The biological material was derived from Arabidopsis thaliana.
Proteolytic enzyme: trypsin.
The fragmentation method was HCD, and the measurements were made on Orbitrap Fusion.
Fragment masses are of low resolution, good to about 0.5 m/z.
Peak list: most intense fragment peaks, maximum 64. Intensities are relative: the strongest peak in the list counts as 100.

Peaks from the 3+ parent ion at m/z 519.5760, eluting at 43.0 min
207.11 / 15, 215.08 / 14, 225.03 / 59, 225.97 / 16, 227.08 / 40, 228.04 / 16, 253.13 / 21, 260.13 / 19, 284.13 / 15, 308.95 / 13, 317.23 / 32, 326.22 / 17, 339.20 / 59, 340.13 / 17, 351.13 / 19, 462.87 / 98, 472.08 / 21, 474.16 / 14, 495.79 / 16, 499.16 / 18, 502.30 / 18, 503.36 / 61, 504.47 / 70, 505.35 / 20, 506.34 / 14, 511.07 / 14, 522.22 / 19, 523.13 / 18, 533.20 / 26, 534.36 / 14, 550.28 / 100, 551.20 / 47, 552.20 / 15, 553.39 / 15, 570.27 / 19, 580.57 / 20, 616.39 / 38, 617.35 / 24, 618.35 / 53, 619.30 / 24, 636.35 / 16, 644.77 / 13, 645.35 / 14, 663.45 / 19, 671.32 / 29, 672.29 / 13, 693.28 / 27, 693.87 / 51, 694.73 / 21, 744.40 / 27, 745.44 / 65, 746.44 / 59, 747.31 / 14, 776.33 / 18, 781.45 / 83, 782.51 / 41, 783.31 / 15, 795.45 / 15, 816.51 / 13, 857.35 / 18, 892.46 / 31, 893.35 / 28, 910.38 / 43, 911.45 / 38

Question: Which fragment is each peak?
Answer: 260.13 [y2+]; 317.23 [y3+]; 503.36 [y4+]; 618.35 [y5+]; 781.45 [y6+]; 910.38 [y7+]; 504.47 [y8++]; 225.03 [b2+]; 339.20 [b3+]; 550.28 [b6+]; 776.33 [b8+]; 207.11 [b2-H2O+]; 522.22 [a6+]; 533.20 [b6-NH3+ or y9++]; 551.20 [b6+ 13C]; 619.30 [y5+ 13C]; 782.51 [y6+ 13C]

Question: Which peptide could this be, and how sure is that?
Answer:
- SHNPGGPEYDWGIK (confidence 99%)

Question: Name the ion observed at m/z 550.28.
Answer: m/z 550.28 is identified as b6+, representing the first 6 residues (SHNPGG), charge 1+.

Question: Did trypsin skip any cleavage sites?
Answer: Zero missed sites.